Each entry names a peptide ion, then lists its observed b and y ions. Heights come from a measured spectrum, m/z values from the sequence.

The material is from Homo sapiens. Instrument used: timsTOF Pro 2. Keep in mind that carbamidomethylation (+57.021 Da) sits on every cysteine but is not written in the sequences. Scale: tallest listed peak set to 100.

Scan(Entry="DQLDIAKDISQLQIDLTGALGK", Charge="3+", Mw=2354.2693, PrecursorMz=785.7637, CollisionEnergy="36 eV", MZ=np.array([357.18, 388.26, 546.32, 564.83, 614.31, 656.33, 659.41, 670.86, 734.89, 774.44, 784.42, 848.94, 850.48, 887.52, 942.54, 956.01, 984.52, 1000.06, 1012.53, 1015.58, 1099.56, 1105.09, 1128.66, 1227.62, 1340.71, 1468.76, 1581.85]), ab=np.array([59, 87, 41, 100, 91, 91, 63, 59, 75, 51, 24, 71, 57, 31, 59, 61, 40, 68, 24, 54, 66, 47, 66, 38, 30, 23, 13]), label=["b3", "y4", "y6", "y11²⁺", "b11²⁺", "b6", "y7", "b12²⁺", "b13²⁺", "y8", "b7", "b15²⁺", "y16²⁺", "y9", "y18²⁺", "b17²⁺", "b18²⁺", "y19²⁺", "b9", "y10", "b10", "b21²⁺", "y11", "b11", "b12", "b13", "b14"])

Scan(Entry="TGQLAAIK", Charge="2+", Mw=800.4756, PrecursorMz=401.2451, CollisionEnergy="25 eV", MZ=np.array([260.20, 331.23, 402.27, 515.36, 542.29, 643.41, 700.44]), ab=np.array([100, 69, 30, 68, 28, 52, 54]), label=["y2", "y3", "y4", "y5", "b6", "y6", "y7"])

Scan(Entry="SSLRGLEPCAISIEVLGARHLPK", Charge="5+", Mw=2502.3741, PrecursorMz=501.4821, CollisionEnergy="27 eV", MZ=np.array([244.17, 389.74, 420.73, 444.26, 446.28, 536.27, 560.34, 592.81, 614.36, 616.88, 660.39, 721.45, 743.40, 752.45, 778.47, 832.47, 840.46, 891.55, 990.62, 1000.49, 1071.53, 1119.66]), ab=np.array([25, 90, 46, 92, 90, 66, 100, 32, 65, 37, 32, 23, 49, 77, 60, 54, 82, 50, 30, 53, 33, 22]), label=["y2", "y7²⁺", "b8²⁺", "b4", "y8²⁺", "b10²⁺", "y10²⁺", "b11²⁺", "b6", "y11²⁺", "y12²⁺", "y6", "b7", "y14²⁺", "y7", "y15²⁺", "b8", "y8", "y9", "b9", "b10", "y10"])

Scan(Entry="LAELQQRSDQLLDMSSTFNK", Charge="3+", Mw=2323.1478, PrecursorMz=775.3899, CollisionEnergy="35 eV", MZ=np.array([261.16, 314.17, 408.22, 427.26, 509.27, 521.75, 555.31, 578.29, 585.30, 596.30, 641.84, 642.32, 683.34, 683.37, 698.38, 755.90, 814.38, 821.40, 839.47, 885.43, 926.51, 929.40, 949.46, 1006.00, 1032.51, 1041.53, 1042.49, 1070.52, 1106.04, 1155.57, 1169.59, 1282.68, 1283.63, 1395.76]), ab=np.array([30, 39, 20, 24, 32, 31, 24, 30, 100, 20, 36, 23, 32, 7, 31, 25, 28, 27, 13, 23, 22, 48, 34, 26, 25, 22, 13, 36, 21, 16, 6, 22, 25, 11]), label=["y2", "b3", "y3", "b4", "y4", "y9²⁺", "b5", "y10²⁺", "b10²⁺", "y5", "b11²⁺", "y11²⁺", "y6", "b6", "b12²⁺", "b13²⁺", "y7", "y14²⁺", "b7", "y15²⁺", "b8", "y8", "y16²⁺", "y17²⁺", "b18²⁺", "b9", "y9", "y18²⁺", "y19²⁺", "y10", "b10", "b11", "y11", "b12"])

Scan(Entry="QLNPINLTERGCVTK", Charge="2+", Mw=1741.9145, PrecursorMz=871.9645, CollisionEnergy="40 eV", MZ=np.array([248.16, 347.23, 356.19, 507.26, 720.38, 849.42, 950.47, 1063.56, 1387.74]), ab=np.array([96, 74, 100, 85, 74, 27, 68, 75, 68]), label=["y2", "y3", "b3", "y4", "y6", "y7", "y8", "y9", "y12"])

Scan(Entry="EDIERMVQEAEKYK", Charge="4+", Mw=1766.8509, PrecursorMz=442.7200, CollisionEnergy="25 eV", MZ=np.array([310.18, 438.27, 567.31, 638.35, 705.86, 767.39, 895.45]), ab=np.array([100, 67, 59, 72, 74, 44, 78]), label=["y2", "y3", "y4", "y5", "y11²⁺", "y6", "y7"])

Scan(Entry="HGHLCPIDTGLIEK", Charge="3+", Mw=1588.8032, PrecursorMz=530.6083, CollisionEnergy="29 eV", MZ=np.array([195.09, 276.16, 303.13, 332.15, 351.66, 388.21, 389.24, 408.20, 445.23, 465.72, 493.28, 502.32, 516.24, 544.75, 559.34, 573.30, 605.26, 657.83, 660.39, 698.37, 726.88, 775.42, 815.40, 888.50, 985.56, 1088.49, 1145.59, 1201.58]), ab=np.array([54, 32, 100, 46, 84, 58, 40, 46, 74, 43, 71, 48, 23, 42, 84, 51, 91, 36, 66, 30, 16, 69, 21, 42, 76, 20, 9, 33]), label=["b2", "y2", "b5²⁺", "b3", "b6²⁺", "y7²⁺", "y3", "b7²⁺", "b4", "b8²⁺", "y9²⁺", "y4", "b9²⁺", "b10²⁺", "y5", "y10²⁺", "b5", "b12²⁺", "y6", "y12²⁺", "y13²⁺", "y7", "b7", "y8", "y9", "b10", "y10", "b11"])

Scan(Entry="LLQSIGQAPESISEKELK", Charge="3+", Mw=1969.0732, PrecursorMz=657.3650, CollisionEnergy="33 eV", MZ=np.array([260.20, 355.23, 367.21, 389.24, 442.27, 467.27, 555.35, 580.31, 615.83, 646.38, 708.37, 733.41, 740.43, 764.91, 808.43, 872.46, 908.52, 929.00, 933.53, 1062.57, 1124.59, 1159.62, 1230.66]), ab=np.array([31, 27, 29, 12, 42, 76, 34, 100, 49, 42, 72, 24, 40, 82, 62, 52, 61, 52, 4, 42, 47, 33, 14]), label=["y2", "b3", "y6²⁺", "y3", "b4", "y8²⁺", "b5", "y10²⁺", "y11²⁺", "y5", "y13²⁺", "y6", "b7", "y14²⁺", "y15²⁺", "y16²⁺", "b9", "y17²⁺", "y8", "y9", "b11", "y10", "y11"])

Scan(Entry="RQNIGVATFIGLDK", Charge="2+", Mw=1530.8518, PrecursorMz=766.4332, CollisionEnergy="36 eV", MZ=np.array([262.14, 432.25, 545.33, 668.38, 692.40, 739.42, 793.45, 840.47, 864.48, 987.54, 1100.62, 1157.64, 1270.73, 1385.75]), ab=np.array([13, 100, 52, 54, 29, 35, 25, 41, 51, 25, 39, 48, 18, 33]), label=["y2", "y4", "y5", "b6", "y6", "b7", "y7", "b8", "y8", "b9", "b10", "b11", "b12", "b13"])

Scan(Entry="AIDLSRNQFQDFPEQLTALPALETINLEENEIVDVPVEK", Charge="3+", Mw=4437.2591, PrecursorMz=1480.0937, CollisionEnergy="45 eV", MZ=np.array([472.28, 686.37, 785.44, 1094.56, 1126.09, 1182.63, 1235.14, 1268.67, 1399.70, 1406.73, 1463.75]), ab=np.array([100, 58, 37, 53, 37, 45, 17, 3, 21, 22, 36]), label=["y4", "y6", "y7", "b19²⁺", "y20²⁺", "y21²⁺", "b22²⁺", "y23²⁺", "y12", "b25²⁺", "b26²⁺"])